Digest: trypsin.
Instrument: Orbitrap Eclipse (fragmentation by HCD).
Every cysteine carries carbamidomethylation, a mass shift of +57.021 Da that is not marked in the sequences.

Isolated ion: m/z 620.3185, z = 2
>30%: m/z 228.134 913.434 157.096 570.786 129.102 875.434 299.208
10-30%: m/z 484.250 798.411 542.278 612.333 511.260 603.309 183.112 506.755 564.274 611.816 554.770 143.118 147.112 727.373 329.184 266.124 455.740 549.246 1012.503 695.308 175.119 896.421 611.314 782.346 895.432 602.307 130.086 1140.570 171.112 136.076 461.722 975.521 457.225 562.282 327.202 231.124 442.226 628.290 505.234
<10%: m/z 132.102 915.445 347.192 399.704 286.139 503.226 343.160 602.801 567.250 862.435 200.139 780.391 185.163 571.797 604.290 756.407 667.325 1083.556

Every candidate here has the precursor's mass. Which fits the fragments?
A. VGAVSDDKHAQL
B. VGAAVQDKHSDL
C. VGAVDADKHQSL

C, sequence VGAVDADKHQSL. Matching the b and y ions to the spectrum gives 13 for A, 10 for B and 21 for C.

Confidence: almost certain, 99%
Fragment annotation:
m/z 132.10: y1
m/z 347.19: y3
m/z 484.25: y4
m/z 727.37: y6
m/z 798.41: y7
m/z 399.70: y7++
m/z 913.43: y8
m/z 457.23: y8++
m/z 1012.50: y9
m/z 506.76: y9++
m/z 1083.56: y10
m/z 542.28: y10++
m/z 1140.57: y11
m/z 570.79: y11++
m/z 157.10: b2
m/z 228.13: b3
m/z 327.20: b4
m/z 442.23: b5
m/z 628.29: b7
m/z 511.26: b10++
m/z 554.77: b11++
m/z 329.18: y3-H2O
m/z 780.39: y7-H2O
m/z 895.43: y8-H2O
m/z 896.42: y8-NH3
m/z 875.43: b9-H2O
m/z 129.10: a2
m/z 200.14: a3
m/z 299.21: a4
m/z 611.31: precursor-H2O++
m/z 143.12: int(AV-CO)
m/z 171.11: int(AV)
m/z 266.12: int(HQ)
m/z 286.14: int(AVD)
m/z 343.16: int(GAVD)